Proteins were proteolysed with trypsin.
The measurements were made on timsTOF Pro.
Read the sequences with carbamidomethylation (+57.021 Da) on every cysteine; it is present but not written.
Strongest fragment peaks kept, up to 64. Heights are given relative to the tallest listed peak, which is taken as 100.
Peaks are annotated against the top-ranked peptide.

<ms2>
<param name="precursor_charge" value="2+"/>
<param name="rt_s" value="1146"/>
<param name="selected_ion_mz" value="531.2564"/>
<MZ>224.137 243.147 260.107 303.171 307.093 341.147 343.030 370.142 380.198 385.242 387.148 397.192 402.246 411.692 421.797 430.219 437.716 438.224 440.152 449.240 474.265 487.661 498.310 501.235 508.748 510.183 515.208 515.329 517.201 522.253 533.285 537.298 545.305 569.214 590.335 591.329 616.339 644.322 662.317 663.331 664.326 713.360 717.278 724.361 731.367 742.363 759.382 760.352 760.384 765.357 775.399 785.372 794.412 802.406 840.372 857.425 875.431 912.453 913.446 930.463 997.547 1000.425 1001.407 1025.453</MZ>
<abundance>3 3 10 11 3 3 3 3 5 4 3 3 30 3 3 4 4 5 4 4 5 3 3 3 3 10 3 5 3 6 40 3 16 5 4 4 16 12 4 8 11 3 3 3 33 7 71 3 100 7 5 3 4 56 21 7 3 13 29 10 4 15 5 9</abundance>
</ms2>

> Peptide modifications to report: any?
Nope.

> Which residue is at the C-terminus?
Residue: arginine (R).

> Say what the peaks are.
y4+ at 474.265; y5+ at 545.305; y6+ at 616.339; y7+ at 731.367; y8+ at 802.406; y9+ at 930.463; b2+ at 260.107; b5+ at 517.201; b7+ at 717.278; y7-H2O+ at 713.360; y8-NH3+ at 785.372; y9-H2O+ at 912.453; y9-NH3+ at 913.446; parent-H2O++ at 522.253; int DAAE at 387.148

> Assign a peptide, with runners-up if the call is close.
MQADAAEVAR
Certainty: high, 99%